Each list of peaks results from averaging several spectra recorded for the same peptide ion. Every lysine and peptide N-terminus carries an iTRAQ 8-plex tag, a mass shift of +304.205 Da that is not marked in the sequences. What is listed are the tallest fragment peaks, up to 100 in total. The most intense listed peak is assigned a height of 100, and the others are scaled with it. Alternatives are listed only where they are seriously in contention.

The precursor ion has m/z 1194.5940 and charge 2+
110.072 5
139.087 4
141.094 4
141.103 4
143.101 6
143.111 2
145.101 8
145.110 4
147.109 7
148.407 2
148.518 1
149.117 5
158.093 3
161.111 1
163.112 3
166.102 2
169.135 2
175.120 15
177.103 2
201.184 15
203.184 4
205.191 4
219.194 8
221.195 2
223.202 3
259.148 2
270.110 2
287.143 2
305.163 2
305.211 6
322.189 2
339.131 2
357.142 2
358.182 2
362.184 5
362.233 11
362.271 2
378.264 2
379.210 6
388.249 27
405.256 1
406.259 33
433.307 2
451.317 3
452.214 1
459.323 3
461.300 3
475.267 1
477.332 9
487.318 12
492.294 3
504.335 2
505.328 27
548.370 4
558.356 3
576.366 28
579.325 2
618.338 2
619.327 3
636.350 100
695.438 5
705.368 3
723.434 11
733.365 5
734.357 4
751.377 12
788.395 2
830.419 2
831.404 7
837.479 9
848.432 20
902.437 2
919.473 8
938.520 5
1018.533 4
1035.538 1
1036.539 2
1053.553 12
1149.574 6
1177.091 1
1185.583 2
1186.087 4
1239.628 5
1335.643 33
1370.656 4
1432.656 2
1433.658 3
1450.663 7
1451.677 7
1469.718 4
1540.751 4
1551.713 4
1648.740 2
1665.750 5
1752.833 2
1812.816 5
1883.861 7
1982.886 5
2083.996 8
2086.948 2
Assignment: TVAFNTN(deam)GEMVAPN(deam)GSIGFR
Confidence in the match: firm, 99%
Modifications: deamidation on N7 and deamidation on N14; Molecular formula: C97[13C]7H162N27[15N]O34S; Matched intensity: 73%; Backbone bonds with an ion: 18 of 19; Protein: Respiratory nitrate reductase 1 alpha chain (narG, P09152); Species: Escherichia coli; Order not fixed by the main ion series: G8-E9
Fragment ions: 158.09: y1-17; 175.12: y1; 270.11: PN(deam)G internal; 305.16: y2-17; 305.21: cleaved tag; 322.19: y2; 357.14: PN(deam)GS internal; 362.18: y3-17; 378.26: a1; 379.21: y3; 406.26: b1; 475.27: y4-17; 477.33: a2; 487.32: b2-18; 492.29: y4; 505.33: b2; 548.37: a3; 558.36: b3-18; 576.37: b3; 579.33: y5; 618.34: y6-18; 619.33: y6-17; 636.35: y6; 695.44: a4; 723.43: b4; 733.37: y7-18; 734.36: y7-17; 751.38: y7; 830.42: y8-18; 831.40: y8-17; 837.48: b5; 848.43: y8; 902.44: y9-17; 919.47: y9; 938.52: b6; 1018.53: y10; 1035.54: b7-18; 1036.54: b7-17; 1053.55: b7; 1149.57: y11; 1185.58: precursor-18^2+; 1186.09: precursor-17^2+; 1239.63: b9; 1335.64: y13; 1370.66: b10; 1432.66: y14-18; 1433.66: y14-17; 1450.66: y14; 1451.68: y14 iso1; 1469.72: b11; 1540.75: b12; 1551.71: y15; 1648.74: y16-17; 1665.75: y16; 1752.83: b14; 1812.82: y17; 1883.86: y18

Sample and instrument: Material from Escherichia coli was analysed. These are HCD spectra.